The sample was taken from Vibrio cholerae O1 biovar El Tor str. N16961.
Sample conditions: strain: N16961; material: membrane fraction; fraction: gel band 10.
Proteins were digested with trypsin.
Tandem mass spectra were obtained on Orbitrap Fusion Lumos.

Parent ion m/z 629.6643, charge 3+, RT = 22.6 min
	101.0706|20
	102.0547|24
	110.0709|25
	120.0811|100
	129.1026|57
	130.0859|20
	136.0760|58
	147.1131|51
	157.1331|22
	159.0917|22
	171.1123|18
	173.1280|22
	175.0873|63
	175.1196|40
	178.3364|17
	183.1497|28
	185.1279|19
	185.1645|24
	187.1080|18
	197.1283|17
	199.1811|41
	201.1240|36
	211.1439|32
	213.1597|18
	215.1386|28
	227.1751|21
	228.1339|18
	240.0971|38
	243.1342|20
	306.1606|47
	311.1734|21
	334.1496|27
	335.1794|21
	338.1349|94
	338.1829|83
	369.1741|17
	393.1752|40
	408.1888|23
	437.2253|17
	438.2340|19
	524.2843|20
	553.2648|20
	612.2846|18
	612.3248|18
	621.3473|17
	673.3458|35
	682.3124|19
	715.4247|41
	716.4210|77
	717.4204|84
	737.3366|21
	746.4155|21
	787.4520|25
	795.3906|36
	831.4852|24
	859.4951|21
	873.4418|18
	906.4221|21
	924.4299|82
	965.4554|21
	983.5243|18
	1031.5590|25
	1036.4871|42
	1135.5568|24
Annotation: 175.1196 -> y1 | 338.1829 -> y2 | 737.3366 -> y5 | 369.1741 -> y5^2+ | 965.4554 -> y7 | 1036.4871 -> y8 | 1135.5568 -> y9 | 673.3458 -> y11^2+ | 240.0971 -> b2-NH3 | 524.2843 -> b5-H2O | 101.0706 -> a1 | 110.0709 -> Imm-H | 120.0811 -> Imm-F | 136.0760 -> Imm-Y
Proposed sequence: QQVSVPLVADIHFDYR
Est. probability: 0.90
Modified residues: none
Calculated mass: 1885.9686 Da
Error: +1.3 ppm
Backbone bonds with an ion: 7 of 15
Protein: 4-hydroxy-3-methylbut-2-en-1-yl diphosphate synthase (flavodoxin) (ispG, Q9KTX1)
Protein's organism: Vibrio cholerae
Measured neutral mass: 1885.971 Da